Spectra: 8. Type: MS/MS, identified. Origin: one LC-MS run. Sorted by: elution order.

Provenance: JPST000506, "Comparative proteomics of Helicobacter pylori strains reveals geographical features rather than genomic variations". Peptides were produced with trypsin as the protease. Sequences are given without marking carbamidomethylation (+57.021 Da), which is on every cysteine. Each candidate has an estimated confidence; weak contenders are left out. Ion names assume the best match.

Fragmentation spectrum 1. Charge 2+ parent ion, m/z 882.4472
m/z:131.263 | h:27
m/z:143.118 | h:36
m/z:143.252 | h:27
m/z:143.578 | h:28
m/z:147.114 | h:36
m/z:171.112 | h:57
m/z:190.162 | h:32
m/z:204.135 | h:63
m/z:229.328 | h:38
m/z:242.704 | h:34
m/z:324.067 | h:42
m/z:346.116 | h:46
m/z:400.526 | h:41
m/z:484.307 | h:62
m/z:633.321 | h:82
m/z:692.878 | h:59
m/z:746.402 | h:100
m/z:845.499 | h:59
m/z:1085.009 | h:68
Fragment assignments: a2 143.118, y1 147.114, b2 171.112, y2 204.135, y7 633.321, y8 746.402
Candidate sequences:
* VASTDANVM(ox)LLGESGVGK (fairly confident)
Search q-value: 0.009; Species: Helicobacter pylori; Measured neutral mass: 1762.880 Da

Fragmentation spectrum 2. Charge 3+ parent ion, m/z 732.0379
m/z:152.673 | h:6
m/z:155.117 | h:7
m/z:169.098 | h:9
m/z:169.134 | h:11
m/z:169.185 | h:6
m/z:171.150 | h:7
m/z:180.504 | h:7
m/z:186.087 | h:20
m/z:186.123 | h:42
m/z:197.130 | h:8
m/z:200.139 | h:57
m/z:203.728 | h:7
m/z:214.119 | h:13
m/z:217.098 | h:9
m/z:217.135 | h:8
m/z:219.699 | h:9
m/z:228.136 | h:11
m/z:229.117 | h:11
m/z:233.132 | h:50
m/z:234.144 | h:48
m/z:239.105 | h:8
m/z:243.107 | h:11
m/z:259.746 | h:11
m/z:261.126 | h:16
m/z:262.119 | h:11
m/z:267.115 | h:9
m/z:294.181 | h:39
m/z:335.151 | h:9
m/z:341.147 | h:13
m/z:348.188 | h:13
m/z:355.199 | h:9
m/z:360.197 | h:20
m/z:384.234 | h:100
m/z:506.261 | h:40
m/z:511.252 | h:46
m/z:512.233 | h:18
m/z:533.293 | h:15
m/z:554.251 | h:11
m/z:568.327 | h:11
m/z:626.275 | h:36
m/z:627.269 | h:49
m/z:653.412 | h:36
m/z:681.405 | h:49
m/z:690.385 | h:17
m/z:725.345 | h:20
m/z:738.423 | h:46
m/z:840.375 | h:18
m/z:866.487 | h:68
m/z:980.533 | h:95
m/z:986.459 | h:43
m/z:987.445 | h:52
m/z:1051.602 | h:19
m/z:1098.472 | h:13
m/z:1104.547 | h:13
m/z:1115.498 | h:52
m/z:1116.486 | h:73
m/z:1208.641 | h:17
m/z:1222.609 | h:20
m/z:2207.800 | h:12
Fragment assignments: int GQ 186.087, int NV-CO 186.123, a2 200.139, int NV 214.119, b2 228.136, int VE 229.117, y2 234.144, int QN 243.107, int FN 262.119, y3 348.188, int PSIG 355.199, b3 384.234, y4 511.252, b5 568.327, y5 626.275, a6 653.412, b6 681.405, y6 725.345, b7 738.423, b8 866.487, b9 980.533, y8 986.459, y9-NH3 1098.472, y9 1115.498, b11 1208.641
Candidate sequences:
* NLRPSIGQNVEFNVDYNSK (confident)
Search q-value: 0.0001; Measured neutral mass: 2193.092 Da

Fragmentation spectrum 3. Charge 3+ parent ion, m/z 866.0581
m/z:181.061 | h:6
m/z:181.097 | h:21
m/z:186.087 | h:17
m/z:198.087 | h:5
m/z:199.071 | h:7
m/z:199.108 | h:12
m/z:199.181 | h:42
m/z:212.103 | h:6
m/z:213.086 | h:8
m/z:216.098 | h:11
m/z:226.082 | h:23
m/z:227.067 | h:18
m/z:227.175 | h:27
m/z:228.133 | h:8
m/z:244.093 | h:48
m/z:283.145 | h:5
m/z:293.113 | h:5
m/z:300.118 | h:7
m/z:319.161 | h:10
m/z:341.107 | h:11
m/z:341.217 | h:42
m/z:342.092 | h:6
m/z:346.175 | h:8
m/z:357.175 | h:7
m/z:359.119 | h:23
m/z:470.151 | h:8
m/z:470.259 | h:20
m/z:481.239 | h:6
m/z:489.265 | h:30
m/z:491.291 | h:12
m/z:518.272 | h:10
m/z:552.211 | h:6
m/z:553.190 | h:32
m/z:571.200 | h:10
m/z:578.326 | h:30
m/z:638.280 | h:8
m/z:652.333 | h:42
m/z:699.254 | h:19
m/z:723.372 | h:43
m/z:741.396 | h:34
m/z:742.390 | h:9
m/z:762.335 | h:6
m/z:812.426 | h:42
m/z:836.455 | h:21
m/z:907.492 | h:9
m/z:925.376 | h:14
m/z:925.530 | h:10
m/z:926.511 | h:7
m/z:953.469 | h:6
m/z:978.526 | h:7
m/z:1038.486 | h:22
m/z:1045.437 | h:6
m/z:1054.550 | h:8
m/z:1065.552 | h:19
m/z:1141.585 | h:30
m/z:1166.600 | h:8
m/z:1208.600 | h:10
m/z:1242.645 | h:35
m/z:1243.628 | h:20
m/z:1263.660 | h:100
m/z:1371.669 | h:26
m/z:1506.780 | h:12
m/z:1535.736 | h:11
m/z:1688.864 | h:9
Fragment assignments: a2 216.098, b2-H2O 226.082, b2-NH3 227.067, b2 244.093, b3-H2O 341.107, b3-NH3 342.092, int PTF 346.175, b3 359.119, b4-NH3 470.151, y4 491.291, b5-NH3 571.200, y5 578.326, int PTFYE 638.280, b6-H2O 699.254, y6-H2O 723.372, y6 741.396, y7 812.426, y8-H2O 907.492, y9 1054.550, y10 1141.585, y11 1242.645, y12 1371.669
Candidate sequences:
* QDDQTEPTFYETSELAYSSTRK (fairly confident)
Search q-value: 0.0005; Measured neutral mass: 2595.152 Da

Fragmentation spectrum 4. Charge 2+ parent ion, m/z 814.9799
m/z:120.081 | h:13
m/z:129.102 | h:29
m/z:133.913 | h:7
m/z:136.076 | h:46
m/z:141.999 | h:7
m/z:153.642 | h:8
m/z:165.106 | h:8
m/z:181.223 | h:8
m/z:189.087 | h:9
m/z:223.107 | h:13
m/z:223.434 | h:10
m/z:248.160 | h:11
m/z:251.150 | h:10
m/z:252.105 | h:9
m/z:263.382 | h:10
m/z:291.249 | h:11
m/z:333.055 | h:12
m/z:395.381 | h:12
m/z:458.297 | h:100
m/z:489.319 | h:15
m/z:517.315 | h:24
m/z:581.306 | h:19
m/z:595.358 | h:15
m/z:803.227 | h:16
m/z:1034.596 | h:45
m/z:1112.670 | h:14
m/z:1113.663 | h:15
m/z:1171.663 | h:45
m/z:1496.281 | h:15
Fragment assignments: immonium F 120.081, y1-H2O 129.102, immonium Y 136.076, y2 248.160, int IH 251.150, y4 458.297, a5 489.319, b5 517.315, y5 595.358, b10 1034.596, b11 1171.663
Candidate sequences:
* KGAFLGIYAIHPLTK (fairly confident)
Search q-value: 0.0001; Species: Helicobacter pylori; Measured neutral mass: 1627.945 Da

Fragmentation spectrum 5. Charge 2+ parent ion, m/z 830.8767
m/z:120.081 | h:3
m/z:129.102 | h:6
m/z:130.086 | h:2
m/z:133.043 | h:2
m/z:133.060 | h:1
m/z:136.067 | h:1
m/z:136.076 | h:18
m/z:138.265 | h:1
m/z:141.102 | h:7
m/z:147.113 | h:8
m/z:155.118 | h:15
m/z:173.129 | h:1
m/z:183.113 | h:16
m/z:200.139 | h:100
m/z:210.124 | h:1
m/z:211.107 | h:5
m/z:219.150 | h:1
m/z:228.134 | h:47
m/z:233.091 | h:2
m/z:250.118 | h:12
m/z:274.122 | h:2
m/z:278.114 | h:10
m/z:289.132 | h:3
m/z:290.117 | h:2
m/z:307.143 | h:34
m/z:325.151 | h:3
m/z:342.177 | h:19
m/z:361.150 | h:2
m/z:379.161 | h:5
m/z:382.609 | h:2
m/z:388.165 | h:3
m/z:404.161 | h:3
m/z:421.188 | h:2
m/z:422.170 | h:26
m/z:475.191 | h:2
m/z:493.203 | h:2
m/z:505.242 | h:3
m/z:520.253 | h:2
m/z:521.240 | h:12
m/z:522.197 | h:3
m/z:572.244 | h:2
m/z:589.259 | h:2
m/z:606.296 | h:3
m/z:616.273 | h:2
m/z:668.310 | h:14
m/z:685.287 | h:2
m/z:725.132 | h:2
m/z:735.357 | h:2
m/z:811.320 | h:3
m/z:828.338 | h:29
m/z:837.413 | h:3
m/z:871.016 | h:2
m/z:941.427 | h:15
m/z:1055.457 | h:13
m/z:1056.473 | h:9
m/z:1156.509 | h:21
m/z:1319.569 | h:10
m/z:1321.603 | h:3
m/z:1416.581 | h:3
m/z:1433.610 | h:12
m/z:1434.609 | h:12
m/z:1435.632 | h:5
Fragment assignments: immonium F 120.081, y1-H2O 129.102, y1-NH3 130.086, immonium C(cam) 133.043, immonium Y 136.076, y1 147.113, a2 200.139, b2-H2O 210.124, b2-NH3 211.107, b2 228.134, int NY-CO 250.118, int IC 274.122, int NY 278.114, y2-H2O 289.132, y2-NH3 290.117, y2 307.143, b3-NH3 325.151, b3 342.177, int NYT-H2O 361.150, int NYT 379.161, int NIC 388.165, y3-H2O 404.161, int ICF 421.188, y3 422.170, int NYTN 493.203, b4 505.242, y4 521.240, b5-NH3 589.259, b5 606.296, y5 668.310, y6-NH3 811.320, y6 828.338, y7 941.427, y8 1055.457, y9 1156.509, y10 1319.569, y11-NH3 1416.581, y11 1433.610, y11 13C 1434.609
Candidate sequences:
* NINYTNICFVDCK (confident)
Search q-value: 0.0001; Measured neutral mass: 1659.739 Da

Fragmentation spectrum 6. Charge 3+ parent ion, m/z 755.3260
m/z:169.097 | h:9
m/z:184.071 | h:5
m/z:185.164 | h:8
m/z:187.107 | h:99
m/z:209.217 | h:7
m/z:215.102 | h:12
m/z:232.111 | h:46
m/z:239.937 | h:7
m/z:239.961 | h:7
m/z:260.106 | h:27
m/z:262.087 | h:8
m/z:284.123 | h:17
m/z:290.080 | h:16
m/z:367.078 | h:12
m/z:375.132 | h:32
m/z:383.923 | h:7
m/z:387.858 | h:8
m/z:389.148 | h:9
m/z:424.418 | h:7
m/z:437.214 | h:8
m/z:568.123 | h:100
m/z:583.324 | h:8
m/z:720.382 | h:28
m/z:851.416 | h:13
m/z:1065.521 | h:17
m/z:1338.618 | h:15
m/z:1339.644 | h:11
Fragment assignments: a2 187.107, b2 215.102, int VC-CO 232.111, int VC 260.106, int CE-CO 262.087, int CE 290.080, b3 375.132, int VCE 389.148, int HGEL 437.214, y5 583.324, y6 720.382, y7 851.416, y9 1065.521, y11 1338.618
Candidate sequences:
* DVCVCEYCIDVMHGELHK (fairly confident)
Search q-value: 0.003; Species: Helicobacter pylori; Measured neutral mass: 2262.956 Da

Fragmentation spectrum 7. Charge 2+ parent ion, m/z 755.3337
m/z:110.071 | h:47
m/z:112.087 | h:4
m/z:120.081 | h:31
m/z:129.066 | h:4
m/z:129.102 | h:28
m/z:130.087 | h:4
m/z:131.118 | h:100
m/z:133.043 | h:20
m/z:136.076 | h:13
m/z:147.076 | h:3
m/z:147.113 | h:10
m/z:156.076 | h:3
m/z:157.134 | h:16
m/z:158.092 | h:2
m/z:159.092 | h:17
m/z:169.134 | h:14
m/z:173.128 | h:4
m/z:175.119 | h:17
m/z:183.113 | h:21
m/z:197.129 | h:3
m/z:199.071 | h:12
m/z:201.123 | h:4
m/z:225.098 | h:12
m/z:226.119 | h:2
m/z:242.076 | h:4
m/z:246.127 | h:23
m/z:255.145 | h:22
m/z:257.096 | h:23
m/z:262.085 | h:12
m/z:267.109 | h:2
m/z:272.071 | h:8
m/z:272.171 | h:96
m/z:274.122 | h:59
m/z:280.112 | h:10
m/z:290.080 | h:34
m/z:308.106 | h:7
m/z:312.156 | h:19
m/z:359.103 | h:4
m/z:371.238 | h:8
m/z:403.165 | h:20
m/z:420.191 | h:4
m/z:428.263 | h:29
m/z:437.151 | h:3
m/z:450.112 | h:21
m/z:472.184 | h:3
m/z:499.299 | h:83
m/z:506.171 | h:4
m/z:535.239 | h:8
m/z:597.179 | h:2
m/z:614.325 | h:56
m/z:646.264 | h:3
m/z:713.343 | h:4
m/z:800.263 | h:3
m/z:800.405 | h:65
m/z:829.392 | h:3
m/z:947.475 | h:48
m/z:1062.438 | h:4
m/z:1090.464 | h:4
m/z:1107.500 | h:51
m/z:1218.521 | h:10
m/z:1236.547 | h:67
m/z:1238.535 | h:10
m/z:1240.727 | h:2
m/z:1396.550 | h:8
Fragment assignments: immonium R-NH3 112.087, immonium F 120.081, int AG 129.066, immonium C(cam) 133.043, y1-NH3 158.092, immonium W 159.092, int VP-CO 169.134, y1 175.119, int VP 197.129, a2 246.127, y2-NH3 255.145, int CE-CO 262.085, int CE-H2O 272.071, y2 272.171, b2 274.122, int CF-CO 280.112, int CE 290.080, int CF 308.106, y3 371.238, b3 403.165, y4 428.263, int ECF 437.151, int CEC 450.112, y5 499.299, int CECF 597.179, y6 614.325, y7 800.405, y8 947.475, y9 1107.500, y10 1236.547
Candidate sequences:
* LCECFWDAGVPR (confident)
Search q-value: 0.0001; Measured neutral mass: 1508.653 Da

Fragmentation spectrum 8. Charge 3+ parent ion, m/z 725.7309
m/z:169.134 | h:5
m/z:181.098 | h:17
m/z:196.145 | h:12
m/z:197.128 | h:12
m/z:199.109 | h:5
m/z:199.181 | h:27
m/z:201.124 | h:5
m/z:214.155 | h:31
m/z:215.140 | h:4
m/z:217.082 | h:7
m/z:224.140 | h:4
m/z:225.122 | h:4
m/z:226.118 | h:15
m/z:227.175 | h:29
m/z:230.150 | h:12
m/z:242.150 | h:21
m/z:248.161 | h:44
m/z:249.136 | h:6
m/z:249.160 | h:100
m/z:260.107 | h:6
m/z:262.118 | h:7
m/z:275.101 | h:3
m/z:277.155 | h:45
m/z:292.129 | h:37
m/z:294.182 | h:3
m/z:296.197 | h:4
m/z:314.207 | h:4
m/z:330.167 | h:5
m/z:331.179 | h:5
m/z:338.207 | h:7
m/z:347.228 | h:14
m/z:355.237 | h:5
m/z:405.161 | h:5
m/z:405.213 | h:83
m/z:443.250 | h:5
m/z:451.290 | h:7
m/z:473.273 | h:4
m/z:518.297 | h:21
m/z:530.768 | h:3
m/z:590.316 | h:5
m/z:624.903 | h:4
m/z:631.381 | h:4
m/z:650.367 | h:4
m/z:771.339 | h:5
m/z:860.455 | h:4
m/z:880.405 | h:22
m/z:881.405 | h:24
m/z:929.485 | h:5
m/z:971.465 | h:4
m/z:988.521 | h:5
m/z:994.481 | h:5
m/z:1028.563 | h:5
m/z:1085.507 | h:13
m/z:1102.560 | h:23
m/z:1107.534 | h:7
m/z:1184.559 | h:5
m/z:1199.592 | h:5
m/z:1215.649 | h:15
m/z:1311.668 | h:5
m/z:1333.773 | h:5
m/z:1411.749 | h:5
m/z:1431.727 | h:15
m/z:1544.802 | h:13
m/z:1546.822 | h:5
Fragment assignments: int IL-CO 199.181, int LS 201.124, int QI-CO 214.155, int SE 217.082, int IL 227.175, y2-H2O 230.150, int QI 242.150, y2 248.161, a2 249.160, b2 277.155, int YQ 292.129, int LLS-H2O 296.197, int LLS 314.207, int LSE 330.167, y3 347.228, int QIL 355.237, b3 405.213, int LLSE 443.250, b4 518.297, y5 590.316, b5 631.381, y7 860.455, y8 988.521, y9 1102.560, y10 1215.649, b12-H2O 1411.749, y12 1431.727, y13 1544.802
Candidate sequences:
* IYQILLSELNQNRNEVTK (confident)
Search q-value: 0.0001; Species: Helicobacter pylori; Measured neutral mass: 2174.171 Da